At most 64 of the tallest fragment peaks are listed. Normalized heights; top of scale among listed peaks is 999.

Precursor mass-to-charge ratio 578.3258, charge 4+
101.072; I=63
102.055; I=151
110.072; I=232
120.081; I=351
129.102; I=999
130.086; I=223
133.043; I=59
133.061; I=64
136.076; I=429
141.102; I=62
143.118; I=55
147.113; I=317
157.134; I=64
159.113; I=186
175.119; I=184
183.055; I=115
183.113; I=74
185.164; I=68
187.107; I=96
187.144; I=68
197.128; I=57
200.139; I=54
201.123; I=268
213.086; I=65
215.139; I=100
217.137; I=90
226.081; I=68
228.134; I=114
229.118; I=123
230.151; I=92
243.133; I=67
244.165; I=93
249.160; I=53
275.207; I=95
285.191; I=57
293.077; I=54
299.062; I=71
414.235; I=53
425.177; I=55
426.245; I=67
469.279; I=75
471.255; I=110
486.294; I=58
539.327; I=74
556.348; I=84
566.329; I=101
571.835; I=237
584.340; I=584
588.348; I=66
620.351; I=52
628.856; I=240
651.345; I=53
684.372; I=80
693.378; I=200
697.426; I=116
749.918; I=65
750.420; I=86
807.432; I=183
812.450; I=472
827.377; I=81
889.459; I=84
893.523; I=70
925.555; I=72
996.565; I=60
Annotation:
147.11: y1
275.21: y2
571.84: y10++
628.86: y11++
693.38: y12++
749.92: y13++
807.43: y14++
285.19: b3
414.24: b4
471.26: b5
584.34: b6
697.43: b7
812.45: b8
129.10: y1-H2O
130.09: y1-NH3
230.15: y4-H2O++
684.37: y12-H2O++
566.33: b6-H2O
556.35: a6
101.07: immonium Q
102.06: immonium E
750.42: y13++ isotope
Proposed sequence: KGVEGLIDIENPNRVAQTTKK (prob. 99%)
Formula: C99H172N30O33
Backbone bonds with an ion: 11 of 20
From protein: 28 kDa heat- and acid-stable phosphoprotein (PDAP1, Q13442)
Protein's organism: Homo sapiens
Neutral mass: 2309.274 Da

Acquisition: This one is from Homo sapiens. Experimental condition: material: primary fibroblasts; treatment: untreated control; extract: cytoplasmic fraction; method: LC-MS/MS data-dependent, Q Exactive, label-free. The enzyme used for digestion was trypsin. The peptide ions were fragmented by HCD.